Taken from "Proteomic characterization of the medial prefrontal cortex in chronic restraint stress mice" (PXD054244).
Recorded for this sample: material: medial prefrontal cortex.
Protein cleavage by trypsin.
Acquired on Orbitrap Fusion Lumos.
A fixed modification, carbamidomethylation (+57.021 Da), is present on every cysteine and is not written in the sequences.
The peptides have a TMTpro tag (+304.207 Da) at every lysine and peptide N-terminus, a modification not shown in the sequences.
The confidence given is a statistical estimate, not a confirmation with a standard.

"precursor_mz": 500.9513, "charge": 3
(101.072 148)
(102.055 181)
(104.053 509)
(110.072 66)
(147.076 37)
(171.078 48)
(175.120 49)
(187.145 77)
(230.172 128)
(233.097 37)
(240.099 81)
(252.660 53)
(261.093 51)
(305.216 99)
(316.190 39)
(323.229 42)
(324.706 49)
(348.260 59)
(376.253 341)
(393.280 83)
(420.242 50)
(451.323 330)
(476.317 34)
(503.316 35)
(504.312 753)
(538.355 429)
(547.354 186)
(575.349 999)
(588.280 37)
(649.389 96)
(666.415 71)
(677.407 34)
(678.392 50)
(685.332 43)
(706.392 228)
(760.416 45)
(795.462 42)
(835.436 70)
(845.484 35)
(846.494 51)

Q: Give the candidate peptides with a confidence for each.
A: {"AQAMEQSK": "secure"}

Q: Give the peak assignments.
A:
m/z 575.349: b3
m/z 504.312: b2
m/z 104.053: M immonium
m/z 538.355: y2
m/z 376.253: b1
m/z 451.323: y1
m/z 706.392: b4
m/z 547.354: a3
m/z 102.055: E immonium
m/z 101.072: Q immonium
m/z 305.216: intact tag
m/z 649.389: y3-17
m/z 666.415: y3
m/z 835.436: b5
m/z 348.260: a1
m/z 261.093: internal ME
m/z 678.392: a4
m/z 324.706: y3-18^2
m/z 795.462: y4
m/z 233.097: internal ME-28
m/z 476.317: a2